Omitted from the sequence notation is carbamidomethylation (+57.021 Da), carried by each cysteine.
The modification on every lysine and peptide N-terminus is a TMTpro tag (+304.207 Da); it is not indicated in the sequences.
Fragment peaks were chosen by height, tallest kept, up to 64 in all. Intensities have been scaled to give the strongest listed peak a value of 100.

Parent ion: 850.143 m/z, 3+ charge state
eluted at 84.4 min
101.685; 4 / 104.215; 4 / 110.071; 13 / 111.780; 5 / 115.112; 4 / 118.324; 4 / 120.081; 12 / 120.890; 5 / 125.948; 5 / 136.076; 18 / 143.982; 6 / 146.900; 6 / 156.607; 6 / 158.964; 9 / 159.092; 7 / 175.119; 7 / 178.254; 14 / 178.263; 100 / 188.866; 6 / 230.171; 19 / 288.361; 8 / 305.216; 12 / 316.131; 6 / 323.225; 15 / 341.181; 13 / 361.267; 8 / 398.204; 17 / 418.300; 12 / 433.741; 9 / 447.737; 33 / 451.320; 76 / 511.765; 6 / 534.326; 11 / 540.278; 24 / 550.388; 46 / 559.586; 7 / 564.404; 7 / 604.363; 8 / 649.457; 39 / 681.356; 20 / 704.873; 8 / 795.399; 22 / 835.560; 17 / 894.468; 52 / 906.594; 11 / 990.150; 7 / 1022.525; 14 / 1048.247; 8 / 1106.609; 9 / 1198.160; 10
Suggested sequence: ASAM[Oxidation]NVQGELSAYASVVVK
Confidence in the match: fairly high, 90%
Modified residues: oxidation on M4
Bonds covered: 10 of 18
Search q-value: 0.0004
Protein: Myomesin-1 (Myom1, Q62234)
Peaks accounted for: 451.320 [y1], 550.388 [y2], 649.457 [y3], 835.560 [y5], 906.594 [y6], 534.326 [b3], 681.356 [b4], 795.399 [b5], 894.468 [b6], 1022.525 [b7], 136.076 [imm(Y)], 305.216 [intact tag]

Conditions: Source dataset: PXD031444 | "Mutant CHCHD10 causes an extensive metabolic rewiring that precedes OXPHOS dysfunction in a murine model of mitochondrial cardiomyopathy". Sample from Mus musculus. Recorded for this sample: material: heart. The protease here was trypsin. Instrument = Orbitrap Fusion Lumos; fragmentation = HCD.